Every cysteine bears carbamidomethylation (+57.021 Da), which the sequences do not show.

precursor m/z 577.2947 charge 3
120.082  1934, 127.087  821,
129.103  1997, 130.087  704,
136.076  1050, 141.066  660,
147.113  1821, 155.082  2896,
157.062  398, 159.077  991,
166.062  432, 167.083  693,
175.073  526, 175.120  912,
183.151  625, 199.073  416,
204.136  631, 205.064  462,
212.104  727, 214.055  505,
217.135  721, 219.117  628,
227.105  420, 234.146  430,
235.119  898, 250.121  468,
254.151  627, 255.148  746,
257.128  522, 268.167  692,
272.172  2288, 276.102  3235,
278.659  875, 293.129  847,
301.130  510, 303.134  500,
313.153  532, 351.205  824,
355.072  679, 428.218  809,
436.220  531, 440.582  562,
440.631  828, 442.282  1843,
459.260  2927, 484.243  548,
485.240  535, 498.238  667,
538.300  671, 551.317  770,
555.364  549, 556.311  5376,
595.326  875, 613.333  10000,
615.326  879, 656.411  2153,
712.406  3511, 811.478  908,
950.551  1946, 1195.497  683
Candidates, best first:
  AGM[+15.9949]QPGLTM[+15.9949]VVGPPGTGK | 0.99
Molecular formula: C73H124N20O24S2
Mass error: +4.8 ppm
Backbone bonds with an ion: 9 of 17
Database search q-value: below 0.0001
Source protein: RNA helicase aquarius (AQR, O60306)
Precursor neutral mass: 1728.862 Da
Interpreted peaks: y1 = 147.113, y2 = 204.136, y5 = 459.260, y6 = 556.311, y6++ = 278.659, y7 = 613.333, y8 = 712.406, y9 = 811.478, y13++ = 615.326, b3 = 276.102, y1-H2O = 129.103, y1-NH3 = 130.087, y6-H2O = 538.300, y7-H2O = 595.326, b3-CH4SO = 212.104, int(PG-CO) = 127.087, int(GT-H2O) = 141.066, int(PG) = 155.082, int(GT) = 159.077, int(GM[+15.9949]) = 205.064, int(VGP) = 254.151, int(PGL) = 268.167, int(PGTG) = 313.153, int(VGPP) = 351.205

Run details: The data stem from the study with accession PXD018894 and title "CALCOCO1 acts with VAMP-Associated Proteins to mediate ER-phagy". Source species: Homo sapiens. The sample: strain: Flp-In T-REx HEK293; material: cell lysate; genotype: stable expression of EGFP-CALCOCO1; treatment: bait: EGFP-CALCOCO1; extract: GFP immunoprecipitate. The digestion used trypsin. Acquisition details: instrument Q Exactive, fragmentation HCD.